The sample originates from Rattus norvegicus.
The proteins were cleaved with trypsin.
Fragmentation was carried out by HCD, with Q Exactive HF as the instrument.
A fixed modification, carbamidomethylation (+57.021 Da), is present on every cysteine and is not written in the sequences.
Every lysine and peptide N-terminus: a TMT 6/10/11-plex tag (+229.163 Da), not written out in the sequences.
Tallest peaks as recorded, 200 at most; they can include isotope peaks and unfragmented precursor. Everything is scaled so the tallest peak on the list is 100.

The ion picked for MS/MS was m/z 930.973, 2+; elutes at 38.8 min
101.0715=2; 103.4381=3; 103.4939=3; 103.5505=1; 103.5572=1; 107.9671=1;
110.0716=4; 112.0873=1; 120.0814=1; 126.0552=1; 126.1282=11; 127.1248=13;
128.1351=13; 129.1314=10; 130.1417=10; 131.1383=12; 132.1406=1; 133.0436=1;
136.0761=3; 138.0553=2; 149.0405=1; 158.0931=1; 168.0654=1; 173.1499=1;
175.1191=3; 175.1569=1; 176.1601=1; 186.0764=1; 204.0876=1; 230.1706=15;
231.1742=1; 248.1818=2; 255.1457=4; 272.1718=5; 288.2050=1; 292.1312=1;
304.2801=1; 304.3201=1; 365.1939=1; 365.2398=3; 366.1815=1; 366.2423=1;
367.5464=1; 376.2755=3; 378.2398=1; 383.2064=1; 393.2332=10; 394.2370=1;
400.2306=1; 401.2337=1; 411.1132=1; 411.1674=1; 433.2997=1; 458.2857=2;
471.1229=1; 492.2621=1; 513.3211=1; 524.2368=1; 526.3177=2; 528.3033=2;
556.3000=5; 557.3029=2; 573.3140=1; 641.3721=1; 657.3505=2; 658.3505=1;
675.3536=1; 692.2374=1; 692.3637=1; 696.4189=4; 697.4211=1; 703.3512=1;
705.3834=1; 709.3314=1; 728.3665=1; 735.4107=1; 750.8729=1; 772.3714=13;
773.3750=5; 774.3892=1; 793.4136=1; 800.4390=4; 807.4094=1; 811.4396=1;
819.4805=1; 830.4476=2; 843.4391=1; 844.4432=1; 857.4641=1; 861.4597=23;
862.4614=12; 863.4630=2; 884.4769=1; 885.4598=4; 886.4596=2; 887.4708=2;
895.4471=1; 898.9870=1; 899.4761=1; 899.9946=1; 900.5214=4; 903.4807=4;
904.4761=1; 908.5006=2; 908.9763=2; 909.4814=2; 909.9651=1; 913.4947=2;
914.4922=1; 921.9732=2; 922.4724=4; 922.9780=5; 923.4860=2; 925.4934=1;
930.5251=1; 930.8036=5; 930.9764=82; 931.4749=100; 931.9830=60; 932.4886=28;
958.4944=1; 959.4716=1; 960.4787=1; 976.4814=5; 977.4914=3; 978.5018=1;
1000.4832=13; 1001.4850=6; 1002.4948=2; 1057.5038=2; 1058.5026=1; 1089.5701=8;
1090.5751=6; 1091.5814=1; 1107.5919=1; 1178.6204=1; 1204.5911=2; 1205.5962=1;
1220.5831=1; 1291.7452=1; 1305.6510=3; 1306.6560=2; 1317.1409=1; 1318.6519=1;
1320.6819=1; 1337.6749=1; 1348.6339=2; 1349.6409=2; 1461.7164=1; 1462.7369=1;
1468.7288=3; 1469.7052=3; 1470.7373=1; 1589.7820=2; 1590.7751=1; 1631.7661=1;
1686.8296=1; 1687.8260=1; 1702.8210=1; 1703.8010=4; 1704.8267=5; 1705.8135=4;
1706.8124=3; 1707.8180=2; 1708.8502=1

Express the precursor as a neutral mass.
The calculation (m/z − 1.00728) × 2 returns 1859.931 Da.

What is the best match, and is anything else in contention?
- YYTDLN(deam)GYQIQPR (0.99)

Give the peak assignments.
- precursor++ 13C, 931.4749
- precursor++, 930.9764
- precursor++ 13C2, 931.9830
- precursor++ 13C3, 932.4886
- y7, 861.4597
- whole tag, 230.1706
- b4, 772.3714
- tag reporter, 128.1351
- tag reporter, 127.1248
- b6, 1000.4832
- y7 13C, 862.4614
- tag reporter, 131.1383
- tag reporter, 126.1282
- tag reporter, 130.1417
- tag reporter, 129.1314
- b1, 393.2332
- y9, 1089.5701
- b6 13C, 1001.4850
- y9 13C, 1090.5751
- y8, 976.4814
- precursor-NH3++ 13C, 922.9780
- b2, 556.3000
- b4 13C, 773.3750
- y2, 272.1718
- precursor-NH3++, 922.4724
- b5, 885.4598
- y2-NH3, 255.1457
- a1, 365.2398
- y11, 1305.6510
- y1, 175.1191
- immonium Y, 136.0761
- y12, 1468.7288
- y8 13C, 977.4914
- precursor-H2O++, 921.9732
- precursor-NH3++ 13C2, 923.4860
- b7, 1057.5038
- y11 13C, 1306.6560
- y7 13C2, 863.4630
- b5 13C, 886.4596
- b3, 657.3505
- b11, 1589.7820
- immonium Q, 101.0715
- y10, 1204.5911
- b6 13C2, 1002.4948
- b9 13C, 1349.6409
- a2, 528.3033
- b2 13C, 557.3029
- b5 13C2, 887.4708
- b9, 1348.6339
- b10, 1461.7164
- y10 13C, 1205.5962
- y3, 400.2306
- b7 13C, 1058.5026
- whole tag 13C, 231.1742
- b8, 1220.5831
- y8 13C2, 978.5018
- y8-NH3 13C, 960.4787
- y8-NH3, 959.4716
- b11 13C, 1590.7751
- immonium R-NH3, 112.0873
- a5, 857.4641
- y5, 641.3721
- b1 13C, 394.2370
- y9 13C2, 1091.5814
- y1-NH3, 158.0931
- b12 13C, 1687.8260
- internal YQ, 292.1312
- b12, 1686.8296
- b3 13C, 658.3505
- y3-NH3, 383.2064
- y4, 513.3211
- tag reporter 13C, 132.1406
- a1 13C, 366.2423
- y3 13C, 401.2337

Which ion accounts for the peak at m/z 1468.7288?
m/z 1468.7288 is y12: the last 12 residues (YTDLNGYQIQPR), charge 1+.